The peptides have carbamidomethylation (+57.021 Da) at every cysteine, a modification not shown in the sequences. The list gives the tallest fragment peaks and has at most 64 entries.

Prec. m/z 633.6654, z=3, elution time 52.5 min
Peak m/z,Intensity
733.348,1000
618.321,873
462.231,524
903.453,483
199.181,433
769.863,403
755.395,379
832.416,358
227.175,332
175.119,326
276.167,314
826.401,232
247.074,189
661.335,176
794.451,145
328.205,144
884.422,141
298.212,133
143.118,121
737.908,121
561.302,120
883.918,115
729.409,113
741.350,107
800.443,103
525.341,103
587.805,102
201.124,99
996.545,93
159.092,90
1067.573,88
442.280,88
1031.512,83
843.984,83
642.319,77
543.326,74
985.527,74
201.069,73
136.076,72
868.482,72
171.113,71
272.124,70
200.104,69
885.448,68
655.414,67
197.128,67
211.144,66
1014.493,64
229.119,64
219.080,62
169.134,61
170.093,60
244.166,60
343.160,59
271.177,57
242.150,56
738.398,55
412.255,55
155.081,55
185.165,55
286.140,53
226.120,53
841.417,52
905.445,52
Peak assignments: 175.119: y1, 276.167: y2, 462.231: y4, 561.302: y5, 618.321: y6, 733.348: y7, 832.416: y8, 903.453: y9, 1031.512: y10, 227.175: b2, 298.212: b3, 525.341: b6, 755.395: b8, 868.482: b9, 996.545: b10, 1067.573: b11, 885.448: y9-H2O, 1014.493: y10-NH3, 199.181: a2, 143.118: internal AV-CO, 171.113: internal AV, 200.104: internal QA, 201.124: internal DL-CO, 229.119: internal DL, 242.150: internal LQ, 272.124: internal GVD, 286.140: internal AVD, 343.160: internal AGVD, 412.255: internal LQAV
Suggested sequence: LLAAGVDDLQAVDGVGETR
Conf.: 0.99
Next best: none found
Explained intensity: 65%
Bond coverage: 13 of 18
Precursor neutral mass: 1897.974 Da

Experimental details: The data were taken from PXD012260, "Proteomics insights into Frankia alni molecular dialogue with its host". Source species: Frankia alni ACN14a. The sample: strain: ACN14a. The digestion used trypsin. Tandem mass spectra were obtained on Q Exactive.